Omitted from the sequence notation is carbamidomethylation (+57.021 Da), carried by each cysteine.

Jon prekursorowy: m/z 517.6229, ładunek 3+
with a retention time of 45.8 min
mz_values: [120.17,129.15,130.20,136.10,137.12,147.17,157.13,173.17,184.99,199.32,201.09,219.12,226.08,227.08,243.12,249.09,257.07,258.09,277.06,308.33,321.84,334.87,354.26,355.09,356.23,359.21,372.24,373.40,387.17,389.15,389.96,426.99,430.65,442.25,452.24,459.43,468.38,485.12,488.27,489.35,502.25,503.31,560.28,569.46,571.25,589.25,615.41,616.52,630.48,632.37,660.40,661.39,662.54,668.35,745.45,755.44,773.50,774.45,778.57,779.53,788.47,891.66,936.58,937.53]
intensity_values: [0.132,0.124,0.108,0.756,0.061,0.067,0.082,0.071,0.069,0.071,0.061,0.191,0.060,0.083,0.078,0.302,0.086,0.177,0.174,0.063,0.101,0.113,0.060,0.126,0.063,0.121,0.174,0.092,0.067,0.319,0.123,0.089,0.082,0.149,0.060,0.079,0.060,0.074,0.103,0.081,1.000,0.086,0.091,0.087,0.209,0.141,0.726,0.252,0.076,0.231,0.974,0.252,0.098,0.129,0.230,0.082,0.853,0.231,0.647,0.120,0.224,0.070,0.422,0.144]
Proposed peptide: TRTETALYILNQK
Probability correct: 99%
Could also be: none
Elemental formula: C68H115N19O22
Monoisotopic mass: 1549.8464 Da
Mass error: +0.3 ppm
Neutral mass: 1549.847 Da
Marked peaks:
147.17  y(1) +K
389.15  y(3) +NQ
502.25  y(4) +L
615.41  y(5) +I
308.33  y(5)²⁺
778.57  y(6) +Y
891.66  y(7) +L
258.09  b(2) +TR
359.21  b(3) +T
488.27  b(4) +E
589.25  b(5) +T
660.40  b(6) +A
773.50  b(7) +L
387.17  b(7)²⁺
936.58  b(8) +Y
129.15  y(1)-H2O
372.24  y(3)-NH3
571.25  b(5)-H2O
321.84  b(6)-H2O²⁺
755.44  b(7)-H2O
136.10  imm Y
503.31  y(4)+i
616.52  y(5)+i
661.39  b(6)+i
774.45  b(7)+i
779.53  y(6)+i
937.53  b(8)+i

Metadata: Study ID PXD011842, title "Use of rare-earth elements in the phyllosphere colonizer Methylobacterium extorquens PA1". The sample comes from Methylorubrum extorquens PA1. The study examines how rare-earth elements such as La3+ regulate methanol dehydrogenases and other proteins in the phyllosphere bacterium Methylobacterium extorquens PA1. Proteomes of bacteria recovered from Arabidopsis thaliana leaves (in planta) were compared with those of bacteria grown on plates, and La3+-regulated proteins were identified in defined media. Proteolysis was carried out with trypsin. Mass spectrometer Orbitrap Fusion, fragmentation HCD. The fragment scans are low resolution (about ±0.5 m/z).